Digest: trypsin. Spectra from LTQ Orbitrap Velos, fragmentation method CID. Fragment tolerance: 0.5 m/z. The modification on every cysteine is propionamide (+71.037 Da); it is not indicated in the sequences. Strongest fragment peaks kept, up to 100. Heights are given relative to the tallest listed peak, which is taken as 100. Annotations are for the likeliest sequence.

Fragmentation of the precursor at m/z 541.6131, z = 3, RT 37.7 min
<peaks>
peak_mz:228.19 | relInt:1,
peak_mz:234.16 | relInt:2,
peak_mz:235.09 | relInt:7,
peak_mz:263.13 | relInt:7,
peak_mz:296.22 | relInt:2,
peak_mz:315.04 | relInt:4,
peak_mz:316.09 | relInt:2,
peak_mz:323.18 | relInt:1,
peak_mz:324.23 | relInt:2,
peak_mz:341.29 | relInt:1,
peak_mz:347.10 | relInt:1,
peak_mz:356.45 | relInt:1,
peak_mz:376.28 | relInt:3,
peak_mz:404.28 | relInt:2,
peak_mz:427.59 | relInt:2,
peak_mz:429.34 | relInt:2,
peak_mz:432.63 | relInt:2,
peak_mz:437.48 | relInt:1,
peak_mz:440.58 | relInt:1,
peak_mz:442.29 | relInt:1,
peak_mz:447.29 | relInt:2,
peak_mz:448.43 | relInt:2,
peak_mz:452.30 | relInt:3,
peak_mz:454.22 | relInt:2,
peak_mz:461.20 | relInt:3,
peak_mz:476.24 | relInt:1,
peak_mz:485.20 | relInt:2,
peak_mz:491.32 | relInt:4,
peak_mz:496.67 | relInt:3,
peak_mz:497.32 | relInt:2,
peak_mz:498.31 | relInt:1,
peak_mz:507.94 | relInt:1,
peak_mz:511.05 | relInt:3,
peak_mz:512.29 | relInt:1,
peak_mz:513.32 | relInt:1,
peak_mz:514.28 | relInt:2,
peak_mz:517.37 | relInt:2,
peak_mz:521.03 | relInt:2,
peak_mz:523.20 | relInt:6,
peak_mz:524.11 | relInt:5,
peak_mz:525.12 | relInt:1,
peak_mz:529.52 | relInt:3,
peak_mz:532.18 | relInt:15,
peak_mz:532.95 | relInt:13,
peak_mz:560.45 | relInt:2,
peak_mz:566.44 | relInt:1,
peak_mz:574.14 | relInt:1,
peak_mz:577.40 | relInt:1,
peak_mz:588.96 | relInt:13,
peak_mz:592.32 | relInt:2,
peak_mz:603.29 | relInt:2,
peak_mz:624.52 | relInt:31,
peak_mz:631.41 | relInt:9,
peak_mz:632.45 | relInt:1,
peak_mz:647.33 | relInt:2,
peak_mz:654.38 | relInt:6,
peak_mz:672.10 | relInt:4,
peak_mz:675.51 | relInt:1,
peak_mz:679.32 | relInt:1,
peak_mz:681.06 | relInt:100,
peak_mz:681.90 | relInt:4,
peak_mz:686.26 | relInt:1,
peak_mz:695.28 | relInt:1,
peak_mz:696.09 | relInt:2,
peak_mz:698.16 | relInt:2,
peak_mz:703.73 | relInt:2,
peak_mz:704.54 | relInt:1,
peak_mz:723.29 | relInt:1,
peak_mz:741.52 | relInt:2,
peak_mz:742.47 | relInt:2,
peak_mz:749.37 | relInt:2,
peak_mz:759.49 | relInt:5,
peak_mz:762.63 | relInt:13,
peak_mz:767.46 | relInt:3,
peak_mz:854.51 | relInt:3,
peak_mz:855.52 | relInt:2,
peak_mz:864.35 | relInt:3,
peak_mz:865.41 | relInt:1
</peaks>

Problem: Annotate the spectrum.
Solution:
| m/z | ion |
|---|---|
| 234.16 | y2 +SK |
| 864.35 | y8 |
| 496.67 | y9++ +K |
| 532.18 | y10++ +A |
| 588.96 | y11++ +L |
| 624.52 | y12++ +A |
| 681.06 | y13++ +L |
| 762.63 | y14++ +Y |
| 263.13 | b2 +VY |
| 376.28 | b3 +L |
| 447.29 | b4 +A |
| 631.41 | b6 +LA |
| 759.49 | b7 +K |
| 742.47 | b7-NH3 |
| 235.09 | a2 |
| 632.45 | b6 M+1 |
| 865.41 | y8 M+1 |

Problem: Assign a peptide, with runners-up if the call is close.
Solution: VYLALAKDGDEVDSK
Est. probability: 0.99
Other contenders: none close